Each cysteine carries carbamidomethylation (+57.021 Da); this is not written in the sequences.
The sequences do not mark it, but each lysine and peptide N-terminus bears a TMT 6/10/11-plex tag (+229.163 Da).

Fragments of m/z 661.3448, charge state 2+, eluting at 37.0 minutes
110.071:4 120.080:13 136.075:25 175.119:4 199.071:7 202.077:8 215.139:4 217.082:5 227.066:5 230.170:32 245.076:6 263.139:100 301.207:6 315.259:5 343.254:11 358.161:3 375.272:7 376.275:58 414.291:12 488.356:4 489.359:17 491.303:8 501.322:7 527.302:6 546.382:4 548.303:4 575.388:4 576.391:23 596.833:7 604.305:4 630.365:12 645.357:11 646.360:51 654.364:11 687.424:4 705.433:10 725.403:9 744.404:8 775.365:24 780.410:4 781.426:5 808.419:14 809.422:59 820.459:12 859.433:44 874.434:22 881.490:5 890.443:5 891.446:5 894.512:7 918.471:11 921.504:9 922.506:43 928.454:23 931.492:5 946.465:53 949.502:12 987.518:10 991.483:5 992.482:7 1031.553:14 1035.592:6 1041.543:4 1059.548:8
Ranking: {"LASENDSIPF": "almost certain, 99%"}
Modifications: only the fixed ones
Chemical formula: C56[13C]4H93N12[15N]O20
Error: -1.1 ppm
Share of listed intensity explained: 38%
Explained peaks: y2 = 263.139 | b7 = 946.465 | b6 = 859.433 | intact tag = 230.170 | b7-H2O = 928.454 | a8 = 1031.553 | F immonium = 120.080 | b4 = 630.365 | b2 = 414.291 | b1 = 343.254 | a7 = 918.471 | b5 = 744.404 | b8 = 1059.548 | b3 = 501.322 | a1 = 315.259 | b8-H2O = 1041.543

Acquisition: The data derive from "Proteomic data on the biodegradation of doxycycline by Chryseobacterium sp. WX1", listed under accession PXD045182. The sample was sourced from Chryseobacterium sp. P567. Recorded for this sample: strain: WX1; material: cells; time: 24 h; medium: doxycycline degradation medium. The protease here was trypsin. Recorded with HCD fragmentation (instrument: Orbitrap Exploris 480).